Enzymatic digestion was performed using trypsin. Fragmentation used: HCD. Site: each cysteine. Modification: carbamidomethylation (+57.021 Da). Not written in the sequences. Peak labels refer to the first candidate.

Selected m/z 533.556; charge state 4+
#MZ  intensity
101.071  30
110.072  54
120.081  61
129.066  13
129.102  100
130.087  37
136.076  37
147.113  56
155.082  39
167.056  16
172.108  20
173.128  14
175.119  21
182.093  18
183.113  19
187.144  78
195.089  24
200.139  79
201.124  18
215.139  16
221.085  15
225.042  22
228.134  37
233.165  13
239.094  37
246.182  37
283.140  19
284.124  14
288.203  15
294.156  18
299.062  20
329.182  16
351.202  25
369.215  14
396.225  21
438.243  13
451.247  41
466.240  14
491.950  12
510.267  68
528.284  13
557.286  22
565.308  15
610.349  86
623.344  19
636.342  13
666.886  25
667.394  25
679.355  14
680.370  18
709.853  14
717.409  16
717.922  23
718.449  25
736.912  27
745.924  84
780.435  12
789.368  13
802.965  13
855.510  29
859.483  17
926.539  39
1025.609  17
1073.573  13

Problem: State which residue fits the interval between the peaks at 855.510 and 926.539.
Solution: The two peaks differ by 71.029; this matches alanine (A), residue mass 71.037.

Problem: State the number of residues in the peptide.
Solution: 21 residues in total.

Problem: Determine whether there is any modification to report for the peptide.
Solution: None to report.

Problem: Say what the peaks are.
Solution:
y1-H2O: 129.102
y12^2: 610.349
y15^2: 745.924
internal-IN-CO: 200.139
b5-H2O: 510.267
y1: 147.113
imm H: 110.072
y9: 926.539
internal-IN: 228.134
y1-NH3: 130.087
y2: 246.182
a1: 101.071
y8: 855.510
y15-H2O^2: 736.912
y7: 718.449
y13^2: 666.886
internal-GH: 195.089
b4-H2O: 396.225
a2: 172.108
b3-H2O: 283.140
b6-H2O: 623.344
internal-TV-H2O: 183.113
b2-H2O: 182.093
b7-H2O: 680.370
internal-GHV: 294.156
internal-TV: 201.124
y10: 1025.609
y17^2: 859.483
y4-NH3^2: 215.139
y14^2: 717.409
internal-TIN: 329.182
b3-NH3: 284.124
y3^2: 173.128
b5: 528.284

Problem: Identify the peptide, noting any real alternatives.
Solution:
1. QATINIGTIGHVAHGKSTVVK (confidence 0.99)

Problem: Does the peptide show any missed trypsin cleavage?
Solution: Cleavage was missed after K16, for a total of 1.

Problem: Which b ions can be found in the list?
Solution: b5.